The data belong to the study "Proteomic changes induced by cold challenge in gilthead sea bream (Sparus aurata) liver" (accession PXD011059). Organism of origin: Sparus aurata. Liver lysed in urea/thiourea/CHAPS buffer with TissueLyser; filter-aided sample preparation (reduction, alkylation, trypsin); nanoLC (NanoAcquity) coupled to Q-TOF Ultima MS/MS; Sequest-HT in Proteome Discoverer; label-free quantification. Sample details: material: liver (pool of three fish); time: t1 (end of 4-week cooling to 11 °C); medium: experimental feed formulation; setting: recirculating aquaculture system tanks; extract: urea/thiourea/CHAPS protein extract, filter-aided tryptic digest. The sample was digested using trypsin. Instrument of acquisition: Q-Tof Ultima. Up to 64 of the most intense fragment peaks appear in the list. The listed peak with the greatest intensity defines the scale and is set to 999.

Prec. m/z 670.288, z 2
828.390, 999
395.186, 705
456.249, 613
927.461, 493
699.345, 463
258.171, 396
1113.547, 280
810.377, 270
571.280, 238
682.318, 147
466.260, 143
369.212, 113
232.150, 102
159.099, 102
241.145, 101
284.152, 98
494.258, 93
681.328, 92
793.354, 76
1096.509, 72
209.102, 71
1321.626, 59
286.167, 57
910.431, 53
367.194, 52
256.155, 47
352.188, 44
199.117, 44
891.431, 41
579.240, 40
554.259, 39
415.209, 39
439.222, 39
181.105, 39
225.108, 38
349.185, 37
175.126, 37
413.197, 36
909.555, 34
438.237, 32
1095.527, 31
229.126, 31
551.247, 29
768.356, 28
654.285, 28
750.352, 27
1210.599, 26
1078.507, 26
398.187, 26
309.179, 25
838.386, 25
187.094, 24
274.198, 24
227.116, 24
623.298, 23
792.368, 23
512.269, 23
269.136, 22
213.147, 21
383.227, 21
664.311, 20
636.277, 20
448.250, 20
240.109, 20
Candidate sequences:
1) EPWVEQDSHGR	confident, 99%
Formula: C57H82N18O20
Theoretical neutral mass: 1338.5953 Da
Matched intensity: 83%
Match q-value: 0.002
Protein match: 4-hydroxyphenylpyruvate dioxygenase (hpda, A0A671TRB6)
Protein positions: 120-130
Protein's organism: Sparus aurata
Observed mass: 1338.561 Da
Order taken from the database: none
Peak labels: {"159.099": "imm W", "175.126": "y1", "199.117": "a2", "209.102": "b2-H2O", "225.108": "int SH", "229.126": "int VE", "232.150": "y2", "256.155": "int PW-CO", "258.171": "int WV-CO", "284.152": "int PW", "286.167": "int WV", "352.188": "y3-NH3", "369.212": "y3", "383.227": "int PWV", "395.186": "b3-H2O", "413.197": "b3", "415.209": "int WVE", "438.237": "y4-H2O", "439.222": "y4-NH3", "456.249": "y4", "494.258": "b4-H2O", "512.269": "b4", "571.280": "y5", "681.328": "y6-H2O", "682.318": "y6-NH3", "699.345": "y6", "810.377": "y7-H2O", "828.390": "y7", "910.431": "y8-NH3", "927.461": "y8", "1095.527": "y9-H2O", "1113.547": "y9", "1210.599": "y10"}